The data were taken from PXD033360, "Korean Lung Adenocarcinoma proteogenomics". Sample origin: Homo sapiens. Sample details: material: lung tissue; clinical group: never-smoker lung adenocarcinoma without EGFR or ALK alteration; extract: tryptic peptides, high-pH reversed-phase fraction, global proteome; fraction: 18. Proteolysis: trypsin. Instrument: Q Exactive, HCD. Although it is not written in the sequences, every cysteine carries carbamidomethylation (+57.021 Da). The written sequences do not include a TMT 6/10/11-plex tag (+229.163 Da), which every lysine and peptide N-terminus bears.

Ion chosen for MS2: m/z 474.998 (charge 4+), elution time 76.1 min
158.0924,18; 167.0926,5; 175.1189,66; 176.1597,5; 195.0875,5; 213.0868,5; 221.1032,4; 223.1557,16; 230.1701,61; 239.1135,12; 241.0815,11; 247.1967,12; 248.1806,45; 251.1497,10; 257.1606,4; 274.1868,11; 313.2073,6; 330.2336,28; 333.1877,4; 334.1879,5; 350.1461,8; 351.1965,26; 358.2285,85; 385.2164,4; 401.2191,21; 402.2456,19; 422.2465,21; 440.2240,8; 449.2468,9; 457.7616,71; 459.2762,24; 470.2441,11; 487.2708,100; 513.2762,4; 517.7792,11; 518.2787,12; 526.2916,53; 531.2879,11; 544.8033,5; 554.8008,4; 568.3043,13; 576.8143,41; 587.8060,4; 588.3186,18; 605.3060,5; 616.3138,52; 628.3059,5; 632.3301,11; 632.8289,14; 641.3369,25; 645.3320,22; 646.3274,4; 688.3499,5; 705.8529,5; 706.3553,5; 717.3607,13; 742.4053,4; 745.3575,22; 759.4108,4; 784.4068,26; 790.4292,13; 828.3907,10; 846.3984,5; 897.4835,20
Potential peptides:
1. QEEETHIRNEQVR: 0.99
Theoretical neutral mass: 1895.9652 Da
Explained intensity: 84%
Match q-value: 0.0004
From protein: Platelet-activating factor acetylhydrolase (PLA2G7, Q13093)
Residues: 211-223
Precursor neutral mass: 1895.963 Da
Annotation: 158.0924 -> y1-NH3, 175.1189 -> y1, 221.1032 -> internal-TH-H2O, 223.1557 -> internal-HI-CO, 230.1701 -> intact tag, 239.1135 -> internal-TH, 251.1497 -> internal-HI, 257.1606 -> y2-NH3, 274.1868 -> y2, 330.2336 -> a1, 351.1965 -> y8^3, 358.2285 -> b1, 385.2164 -> y3-NH3, 401.2191 -> y6^2, 402.2456 -> y3, 449.2468 -> y7-NH3^2, 457.7616 -> y7^2, 459.2762 -> a2, 470.2441 -> b2-NH3, 487.2708 -> b2, 513.2762 -> y4-H2O, 517.7792 -> y8-NH3^2, 518.2787 -> y8-NH3^2 isotope, 526.2916 -> y8^2, 531.2879 -> y4, 568.3043 -> y9-NH3^2, 576.8143 -> y9^2, 588.3186 -> a3, 616.3138 -> b3, 628.3059 -> y5-NH3, 632.3301 -> y10-H2O^2, 632.8289 -> y10-NH3^2, 641.3369 -> y10^2, 645.3320 -> y5, 705.8529 -> y11^2, 706.3553 -> y11^2 isotope, 717.3607 -> a4, 745.3575 -> b4, 784.4068 -> y6-NH3, 828.3907 -> b5-H2O, 846.3984 -> b5, 897.4835 -> y7-NH3